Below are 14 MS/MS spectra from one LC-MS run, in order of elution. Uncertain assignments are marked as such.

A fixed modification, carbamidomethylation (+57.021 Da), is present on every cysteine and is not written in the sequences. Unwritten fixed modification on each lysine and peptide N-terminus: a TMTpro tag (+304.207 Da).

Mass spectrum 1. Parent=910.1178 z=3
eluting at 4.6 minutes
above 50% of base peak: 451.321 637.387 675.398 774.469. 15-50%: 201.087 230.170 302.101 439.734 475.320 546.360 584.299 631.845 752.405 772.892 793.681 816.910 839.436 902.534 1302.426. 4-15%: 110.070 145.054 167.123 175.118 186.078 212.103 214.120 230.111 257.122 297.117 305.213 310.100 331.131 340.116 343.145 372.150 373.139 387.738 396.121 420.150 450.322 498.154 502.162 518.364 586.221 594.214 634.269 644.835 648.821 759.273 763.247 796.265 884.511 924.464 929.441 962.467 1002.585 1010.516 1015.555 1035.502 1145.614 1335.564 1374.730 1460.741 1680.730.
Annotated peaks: 675.398 is b4, 637.387 is y3, 451.321 is y1, 774.469 is b5, 752.405 is y4, 546.360 is b3, 902.534 is b6, 839.436 is y5, 201.087 is int(AE), 475.320 is b2, 302.101 is int(DGE), 1680.730 is y14-H2O, 1145.614 is b8, 305.213 is cleaved tag, 884.511 is b6-H2O, 372.150 is int(QQD), 257.122 is int(QQ), 518.364 is a3
Candidate: GLAEVQQDGEAEEGATSDGEK (99%)
Chemical formula: C100[13C]14H184N26[15N]4O46
Source protein: A-kinase anchor protein 12 (AKAP12, Q02952)

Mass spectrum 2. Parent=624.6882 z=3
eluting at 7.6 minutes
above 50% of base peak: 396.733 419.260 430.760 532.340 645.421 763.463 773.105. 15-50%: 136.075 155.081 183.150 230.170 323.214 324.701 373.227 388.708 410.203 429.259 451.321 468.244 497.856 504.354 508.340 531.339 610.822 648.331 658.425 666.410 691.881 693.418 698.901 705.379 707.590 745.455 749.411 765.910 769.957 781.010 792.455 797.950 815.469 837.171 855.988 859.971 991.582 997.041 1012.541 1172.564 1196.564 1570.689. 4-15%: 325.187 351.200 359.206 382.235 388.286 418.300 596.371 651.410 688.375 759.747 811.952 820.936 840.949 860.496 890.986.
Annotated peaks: 532.340 is b2, 645.421 is b3, 763.463 is y5, 430.760 is y6++, 419.260 is b1, 792.455 is b4, 745.455 is y5-H2O, 451.321 is y1, 508.340 is y2, 666.410 is y4, 324.701 is y4-H2O++, 136.075 is immonium Y, 373.227 is y5-H2O++, 410.203 is int(PPGTG), 504.354 is a2, 155.081 is int(GP), 1012.541 is b6, 382.235 is y5++
Candidate: NILM(+15.99)YGPPGTGK (99%)
Chemical formula: C72[13C]14H140N16[15N]4O23S
Source protein: ATPase family AAA domain-containing protein 3A (ATAD3A, Q9NVI7)

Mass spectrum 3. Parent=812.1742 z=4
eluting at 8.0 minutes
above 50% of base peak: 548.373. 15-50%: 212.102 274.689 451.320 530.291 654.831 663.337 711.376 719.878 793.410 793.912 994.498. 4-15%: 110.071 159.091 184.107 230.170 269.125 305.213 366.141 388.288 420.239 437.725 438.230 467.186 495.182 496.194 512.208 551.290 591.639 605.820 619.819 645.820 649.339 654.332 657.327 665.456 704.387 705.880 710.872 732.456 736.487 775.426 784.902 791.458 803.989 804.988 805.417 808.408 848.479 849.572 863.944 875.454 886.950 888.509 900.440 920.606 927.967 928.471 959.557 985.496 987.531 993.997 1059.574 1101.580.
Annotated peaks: 548.373 is y2, 793.912 is b12++ isotope, 274.689 is y2++, 451.320 is y1, 663.337 is b10++, 793.410 is b12++, 530.291 is y8++, 654.831 is b10-H2O++ isotope, 719.878 is b11++, 212.102 is int(PN), 654.332 is b10-H2O++, 110.071 is immonium H, 848.479 is y6, 551.290 is b8++, 159.091 is immonium W, 619.819 is b9++, 1059.574 is y8, 305.213 is cleaved tag, 791.458 is y5, 928.471 is b14-NH3++, 1101.580 is b8, 987.531 is b7, 269.125 is int(PNG), 437.725 is b6++, 512.208 is int(PNGGGE), 784.902 is b12-NH3++, 710.872 is b11-H2O++, 993.997 is b15++, 184.107 is int(PN-CO), 927.967 is b14-H2O++
Candidate: FNGGGHINHSIFWTNLSPNGGGEPK (99%)
Chemical formula: C134[13C]14H219N37[15N]4O41
Source protein: Superoxide dismutase [Mn], mitochondrial (SOD2, P04179)

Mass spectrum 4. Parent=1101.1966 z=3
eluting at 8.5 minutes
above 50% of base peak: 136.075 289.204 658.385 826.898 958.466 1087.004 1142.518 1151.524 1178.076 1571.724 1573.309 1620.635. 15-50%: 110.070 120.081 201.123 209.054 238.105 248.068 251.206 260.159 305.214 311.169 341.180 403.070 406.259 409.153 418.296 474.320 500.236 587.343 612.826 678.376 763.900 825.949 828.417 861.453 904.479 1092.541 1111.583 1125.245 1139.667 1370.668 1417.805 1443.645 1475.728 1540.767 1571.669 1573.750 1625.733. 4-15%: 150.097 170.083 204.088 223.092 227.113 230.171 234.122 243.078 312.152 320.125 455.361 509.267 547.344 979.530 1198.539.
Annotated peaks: 658.385 is y6, 1142.518 is b13-NH3++, 305.214 is cleaved tag, 587.343 is y5, 418.296 is b1, 828.417 is b8++, 1139.667 is b4, 763.900 is b7++
Candidate: LECKEEEEEEEEEVDEAGLELR (90%)
Chemical formula: C125[13C]14H223N29[15N]4O56S
Source protein: NAC-alpha domain-containing protein 1 (NACAD, O15069)

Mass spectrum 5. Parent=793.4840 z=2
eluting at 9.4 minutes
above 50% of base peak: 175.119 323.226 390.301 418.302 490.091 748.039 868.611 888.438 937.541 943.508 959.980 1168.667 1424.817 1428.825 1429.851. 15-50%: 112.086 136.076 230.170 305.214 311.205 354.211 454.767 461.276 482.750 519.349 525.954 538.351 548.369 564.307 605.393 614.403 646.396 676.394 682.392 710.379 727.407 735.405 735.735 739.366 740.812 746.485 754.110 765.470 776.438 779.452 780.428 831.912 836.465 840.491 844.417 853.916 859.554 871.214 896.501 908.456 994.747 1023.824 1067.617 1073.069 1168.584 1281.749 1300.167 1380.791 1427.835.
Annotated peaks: 1168.667 is y11, 418.302 is b1, 390.301 is a1, 175.119 is y1, 840.491 is y8, 727.407 is y7, 305.214 is cleaved tag, 710.379 is y7-NH3, 519.349 is b2, 859.554 is b5, 1067.617 is y10, 354.211 is y3-NH3, 112.086 is immonium R-NH3
Candidate: ITLNLPASTPVR (90%)
Chemical formula: C65[13C]7H125N17[15N]2O20
Source protein: Ubiquitin carboxyl-terminal hydrolase 47 (USP47, Q96K76)

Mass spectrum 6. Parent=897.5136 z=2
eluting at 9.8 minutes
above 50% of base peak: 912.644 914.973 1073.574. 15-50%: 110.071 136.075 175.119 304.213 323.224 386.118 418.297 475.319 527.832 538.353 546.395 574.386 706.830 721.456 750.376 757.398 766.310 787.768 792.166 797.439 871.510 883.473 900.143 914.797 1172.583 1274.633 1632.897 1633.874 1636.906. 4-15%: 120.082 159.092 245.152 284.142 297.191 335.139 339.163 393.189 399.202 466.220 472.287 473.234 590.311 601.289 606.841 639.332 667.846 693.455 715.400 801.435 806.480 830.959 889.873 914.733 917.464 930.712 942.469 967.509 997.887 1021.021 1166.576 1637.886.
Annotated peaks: 1073.574 is y10, 721.456 is b4, 418.297 is b1, 574.386 is b3, 546.395 is a3, 136.075 is immonium Y, 175.119 is y1, 475.319 is b2, 472.287 is y4, 693.455 is a4, 120.082 is immonium F
Candidate: IGVFPGNYVAPVTR (90%)
Chemical formula: C78[13C]7H133N19[15N]2O21
Source protein: E3 ubiquitin-protein ligase SH3RF1 (SH3RF1, Q7Z6J0)

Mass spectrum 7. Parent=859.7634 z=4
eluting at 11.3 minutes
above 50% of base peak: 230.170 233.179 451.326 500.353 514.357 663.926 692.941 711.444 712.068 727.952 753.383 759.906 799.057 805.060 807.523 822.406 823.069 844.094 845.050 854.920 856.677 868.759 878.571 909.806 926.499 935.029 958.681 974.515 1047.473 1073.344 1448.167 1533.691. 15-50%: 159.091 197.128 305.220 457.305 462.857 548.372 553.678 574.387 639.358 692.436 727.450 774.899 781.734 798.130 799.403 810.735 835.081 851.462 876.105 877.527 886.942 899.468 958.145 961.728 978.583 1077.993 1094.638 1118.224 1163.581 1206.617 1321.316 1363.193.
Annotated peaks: 514.357 is b6++, 727.952 is b11++, 451.326 is y1, 692.941 is b10++ isotope, 663.926 is b9++, 935.029 is y11++, 978.583 is y6, 692.436 is b10++, 877.527 is y10++
Candidate: RLNIIIVAEGAIDTQNKPITSEK (90%)
Chemical formula: C134[13C]21H266N34[15N]6O45
Source protein: ATP-dependent 6-phosphofructokinase, platelet type (PFKP, Q01813)

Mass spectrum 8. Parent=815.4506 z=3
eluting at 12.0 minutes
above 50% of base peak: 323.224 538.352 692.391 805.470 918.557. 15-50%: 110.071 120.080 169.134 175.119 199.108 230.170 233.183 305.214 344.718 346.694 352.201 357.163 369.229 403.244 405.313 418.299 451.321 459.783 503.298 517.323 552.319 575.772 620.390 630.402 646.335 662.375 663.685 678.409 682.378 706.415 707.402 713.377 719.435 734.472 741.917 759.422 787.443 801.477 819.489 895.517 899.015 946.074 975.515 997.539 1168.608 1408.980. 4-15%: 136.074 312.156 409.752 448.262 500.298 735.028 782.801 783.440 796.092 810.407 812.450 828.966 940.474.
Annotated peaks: 805.470 is b5, 692.391 is b4, 918.557 is b6, 538.352 is y2, 734.472 is y4, 451.321 is y1, 305.214 is cleaved tag, 620.390 is y3-NH3
Candidate: SSVNLLM(+15.99)ANLESMPVSK (65%); alternatively SSVNLLMANLESM(+15.99)PVSK (25%)
Source protein: Calcium-dependent secretion activator 1 (CADPS, Q9ULU8)

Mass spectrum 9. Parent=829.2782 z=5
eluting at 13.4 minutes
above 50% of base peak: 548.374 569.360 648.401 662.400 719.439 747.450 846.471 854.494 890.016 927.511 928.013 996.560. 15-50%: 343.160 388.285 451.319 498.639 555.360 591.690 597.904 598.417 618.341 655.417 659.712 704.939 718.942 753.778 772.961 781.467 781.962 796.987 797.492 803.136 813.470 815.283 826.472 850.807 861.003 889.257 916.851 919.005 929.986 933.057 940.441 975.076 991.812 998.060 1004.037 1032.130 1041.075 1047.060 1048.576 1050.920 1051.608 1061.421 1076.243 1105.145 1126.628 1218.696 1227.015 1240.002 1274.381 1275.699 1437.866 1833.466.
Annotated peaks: 662.400 is b6++, 747.450 is b8++, 890.016 is b11++, 928.013 is y10++ isotope, 548.374 is y2, 569.360 is b5++, 854.494 is b10++, 927.511 is y10++, 975.076 is b13++, 781.962 is y8++ isotope, 718.942 is b7++, 655.417 is y6++, 919.005 is y10-NH3++, 1041.075 is y12++, 451.319 is y1, 796.987 is b9++, 343.160 is int(GVDA), 597.904 is y5++, 772.961 is y8-NH3++, 1275.699 is y17++, 781.467 is y8++, 850.807 is y17+++
Candidate: KGTELWLGVDALGLNIYEHDDKLTPK (99%)
Chemical formula: C165[13C]28H309N37[15N]8O53
Source protein: Radixin (RDX, P35241)

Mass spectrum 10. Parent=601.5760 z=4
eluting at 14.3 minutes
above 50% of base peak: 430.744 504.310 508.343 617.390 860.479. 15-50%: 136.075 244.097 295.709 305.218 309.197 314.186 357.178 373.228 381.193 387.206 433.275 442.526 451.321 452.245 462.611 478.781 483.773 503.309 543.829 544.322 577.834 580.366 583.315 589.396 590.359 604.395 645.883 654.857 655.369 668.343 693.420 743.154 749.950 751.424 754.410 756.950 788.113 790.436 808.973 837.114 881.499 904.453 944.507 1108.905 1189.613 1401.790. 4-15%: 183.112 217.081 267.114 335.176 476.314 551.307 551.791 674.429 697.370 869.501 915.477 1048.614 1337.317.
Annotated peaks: 860.479 is b5, 504.310 is b2, 508.343 is y2, 617.390 is b3, 433.275 is b1, 589.396 is a3, 451.321 is y1, 136.075 is immonium Y, 790.436 is y5-NH3, 693.420 is y4, 357.178 is int(LQD), 476.314 is a2
Candidate: QALQDLLSEYMNNAGK (90%)
Chemical formula: C92[13C]14H173N23[15N]4O33S
Source protein: Catenin alpha-3 (CTNNA3, Q9UI47)

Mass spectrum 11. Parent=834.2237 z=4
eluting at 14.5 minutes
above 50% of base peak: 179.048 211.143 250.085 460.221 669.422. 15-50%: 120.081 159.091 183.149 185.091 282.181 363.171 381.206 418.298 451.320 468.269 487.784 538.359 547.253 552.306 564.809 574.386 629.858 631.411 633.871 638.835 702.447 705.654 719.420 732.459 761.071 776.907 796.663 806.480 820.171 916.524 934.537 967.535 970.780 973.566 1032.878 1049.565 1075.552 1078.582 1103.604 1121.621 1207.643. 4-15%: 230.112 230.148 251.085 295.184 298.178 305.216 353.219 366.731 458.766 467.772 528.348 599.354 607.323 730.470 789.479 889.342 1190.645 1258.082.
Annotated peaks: 669.422 is b4, 633.871 is y10++, 538.359 is y2, 732.459 is y4, 451.320 is y1, 973.566 is y7, 305.216 is cleaved tag, 528.348 is a3, 366.731 is y4++, 789.479 is y5
Candidate: GPPLPPPPPLPECLTISPPVPSGPPSK (90%)
Chemical formula: C143[13C]14H251N31[15N]4O41S
Source protein: N-alpha-acetyltransferase 80 (NAA80, Q93015)

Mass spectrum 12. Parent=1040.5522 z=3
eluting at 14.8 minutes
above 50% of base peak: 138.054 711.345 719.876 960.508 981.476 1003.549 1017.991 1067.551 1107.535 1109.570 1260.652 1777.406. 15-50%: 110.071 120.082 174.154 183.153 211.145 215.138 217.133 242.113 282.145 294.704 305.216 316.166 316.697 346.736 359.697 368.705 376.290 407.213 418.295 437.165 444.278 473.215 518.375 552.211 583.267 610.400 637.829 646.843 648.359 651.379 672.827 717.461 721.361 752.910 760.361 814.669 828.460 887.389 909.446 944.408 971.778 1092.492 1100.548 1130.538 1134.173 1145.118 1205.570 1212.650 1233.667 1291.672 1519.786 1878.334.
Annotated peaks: 1067.551 is b8, 719.876 is y10++, 637.829 is y9-NH3++, 346.736 is y3++, 305.216 is cleaved tag, 1519.786 is y11-H2O, 1291.672 is y9, 120.082 is immonium F
Candidate: GIGM(+15.99)GMTVPISFAVFPNEDGSLQK (30%); alternatively GIGMGM(+15.99)TVPISFAVFPNEDGSLQK (30%)

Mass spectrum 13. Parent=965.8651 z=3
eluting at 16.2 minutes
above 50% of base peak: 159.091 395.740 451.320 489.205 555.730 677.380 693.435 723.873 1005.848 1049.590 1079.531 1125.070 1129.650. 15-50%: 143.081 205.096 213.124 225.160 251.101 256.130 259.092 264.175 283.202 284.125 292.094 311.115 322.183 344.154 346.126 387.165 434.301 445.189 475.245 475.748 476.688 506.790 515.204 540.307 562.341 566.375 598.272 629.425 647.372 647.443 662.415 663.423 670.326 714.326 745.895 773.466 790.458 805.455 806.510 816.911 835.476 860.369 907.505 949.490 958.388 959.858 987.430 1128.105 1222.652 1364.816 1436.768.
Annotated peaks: 451.320 is y1, 1129.650 is y8, 1079.531 is b7, 677.380 is b4, 629.425 is y3-H2O, 959.858 is prec-H2O+++, 434.301 is y1-NH3, 790.458 is b5, 647.443 is y3
Candidate: DGTVLCELINALYPEGQAPVK (90%)
Chemical formula: C117[13C]14H213N27[15N]4O39S
Source protein: Transgelin-2 (TAGLN2, P37802)

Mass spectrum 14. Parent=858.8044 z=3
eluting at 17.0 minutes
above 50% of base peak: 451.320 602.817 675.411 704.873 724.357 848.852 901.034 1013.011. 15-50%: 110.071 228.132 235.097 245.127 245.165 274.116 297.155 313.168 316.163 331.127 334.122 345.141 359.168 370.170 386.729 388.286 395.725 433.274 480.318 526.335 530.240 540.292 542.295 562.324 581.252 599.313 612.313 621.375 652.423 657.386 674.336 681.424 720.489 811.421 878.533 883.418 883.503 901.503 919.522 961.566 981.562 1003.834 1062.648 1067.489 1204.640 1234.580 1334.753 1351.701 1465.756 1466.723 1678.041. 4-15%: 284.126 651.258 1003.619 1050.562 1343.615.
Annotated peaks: 451.320 is y1, 675.411 is b3, 1465.756 is b10, 919.522 is b5, 345.141 is int(TEN), 1334.753 is y9-H2O, 433.274 is b1, 562.324 is b2, 1204.640 is b8-H2O, 901.503 is b5-H2O, 657.386 is b3-H2O, 883.503 is y5, 681.424 is y3, 1351.701 is b9, 1050.562 is b6
Candidate: QELPFMATENIIMAMVK (99%)
Chemical formula: C103[13C]14H194N22[15N]4O31S3
Source protein: Adenylosuccinate lyase (ADSL, P30566)

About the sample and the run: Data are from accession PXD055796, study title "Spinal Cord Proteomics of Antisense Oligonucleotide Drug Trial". Sample: Homo sapiens. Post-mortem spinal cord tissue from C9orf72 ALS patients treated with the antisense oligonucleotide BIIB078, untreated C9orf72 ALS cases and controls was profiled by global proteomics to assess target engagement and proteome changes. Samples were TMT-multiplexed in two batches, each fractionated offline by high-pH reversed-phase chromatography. Sample details: run type: fraction series; material: spinal cord tissue; extract: high-pH reversed-phase peptide fraction; fraction: 23. The digestion used trypsin. Mass spectrometer: Orbitrap Astral. Fragmentation method: HCD.